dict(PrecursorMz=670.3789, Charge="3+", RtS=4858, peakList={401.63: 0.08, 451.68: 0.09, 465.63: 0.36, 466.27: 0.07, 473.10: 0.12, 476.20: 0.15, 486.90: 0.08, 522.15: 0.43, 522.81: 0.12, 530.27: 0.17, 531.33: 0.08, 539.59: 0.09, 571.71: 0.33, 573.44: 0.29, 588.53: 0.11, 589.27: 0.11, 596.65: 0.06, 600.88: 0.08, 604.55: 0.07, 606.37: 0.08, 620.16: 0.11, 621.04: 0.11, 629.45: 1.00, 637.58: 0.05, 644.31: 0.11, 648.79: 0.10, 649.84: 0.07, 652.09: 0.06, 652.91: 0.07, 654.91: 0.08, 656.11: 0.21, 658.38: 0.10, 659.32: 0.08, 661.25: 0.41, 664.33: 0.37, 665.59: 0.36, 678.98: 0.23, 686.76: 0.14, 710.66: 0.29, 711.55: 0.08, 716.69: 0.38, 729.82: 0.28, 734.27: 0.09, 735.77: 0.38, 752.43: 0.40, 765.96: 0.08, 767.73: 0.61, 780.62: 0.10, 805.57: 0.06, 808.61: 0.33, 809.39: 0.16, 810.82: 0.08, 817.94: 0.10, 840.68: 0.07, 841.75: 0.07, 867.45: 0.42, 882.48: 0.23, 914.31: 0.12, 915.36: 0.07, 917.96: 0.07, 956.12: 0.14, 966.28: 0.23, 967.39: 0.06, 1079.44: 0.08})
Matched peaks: y4+ 476.20, y5+ 589.27, y6+ 752.43, y7+ 867.45, y9+ 1079.44, b2+ 473.10, b6++ 465.63, b7++ 522.15, b8++ 571.71, b9++ 629.45, b11++ 767.73, b12++ 817.94, b14++ 917.96, y11-H2O++ 652.91, precursor-H2O+++ 664.33
ID: [+229.1629]-RSTLNELVDYITISR (99%)
Theoretical neutral mass: 2008.1156 Da | Share of listed intensity explained: 40% | Source protein: Serine/threonine-protein phosphatase 2A 56 kDa regulatory subunit epsilon isoform (Ppp2r5e, Q61151) | Location: 90-104 | Species: Mus musculus | Precursor neutral mass: 2008.115 Da

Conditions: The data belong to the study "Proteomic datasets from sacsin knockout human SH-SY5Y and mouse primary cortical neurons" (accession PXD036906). Origin (species): Mus musculus. The proteins were cleaved with trypsin. Fragmentation mode: CID. Fragments were measured at unit resolution, so match them within 0.5 m/z.